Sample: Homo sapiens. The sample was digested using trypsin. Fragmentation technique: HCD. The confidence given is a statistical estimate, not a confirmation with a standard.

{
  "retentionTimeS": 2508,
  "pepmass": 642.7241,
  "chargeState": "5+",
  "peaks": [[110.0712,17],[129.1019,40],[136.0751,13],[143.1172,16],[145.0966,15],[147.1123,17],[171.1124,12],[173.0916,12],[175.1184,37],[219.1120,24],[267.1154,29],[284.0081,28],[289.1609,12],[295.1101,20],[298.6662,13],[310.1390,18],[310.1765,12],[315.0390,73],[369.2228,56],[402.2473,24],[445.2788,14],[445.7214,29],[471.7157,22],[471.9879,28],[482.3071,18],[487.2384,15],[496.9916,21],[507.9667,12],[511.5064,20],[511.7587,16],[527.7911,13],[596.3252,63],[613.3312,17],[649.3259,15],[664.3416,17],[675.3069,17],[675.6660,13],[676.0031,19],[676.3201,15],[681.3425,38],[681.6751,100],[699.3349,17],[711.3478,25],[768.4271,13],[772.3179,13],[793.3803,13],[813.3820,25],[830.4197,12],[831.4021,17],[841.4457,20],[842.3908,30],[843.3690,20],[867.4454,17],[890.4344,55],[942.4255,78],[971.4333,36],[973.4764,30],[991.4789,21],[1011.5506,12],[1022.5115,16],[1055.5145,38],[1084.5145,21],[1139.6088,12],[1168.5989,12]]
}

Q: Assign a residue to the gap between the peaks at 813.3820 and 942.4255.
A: The interval measures 129.0435 and matches glutamate (E), residue mass 129.0426.

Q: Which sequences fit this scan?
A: VANREENEILPPDHLNGVKLEMDGHLNR (almost certain)

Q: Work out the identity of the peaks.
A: b8 = 942.4255, y5 = 596.3252, y18+++ = 681.3425, b9 = 1055.5145, y1 = 175.1184, y8 = 971.4333, y7 = 842.3908, y6 = 711.3478, b7 = 813.3820, y3 = 402.2473, b8++ = 471.7157, y9 = 1084.5145, PPD internal = 310.1390, b6 = 699.3349, Imm-H = 110.0712, a2 = 143.1172, y5++ = 298.6662, y2 = 289.1609, b10 = 1168.5989, b2 = 171.1124

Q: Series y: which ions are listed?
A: y1, y2, y3, y5, y6, y7, y8, y9 and y18.

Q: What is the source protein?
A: 45 kDa calcium-binding protein (SDF4, Q9BRK5), residues 48 to 75.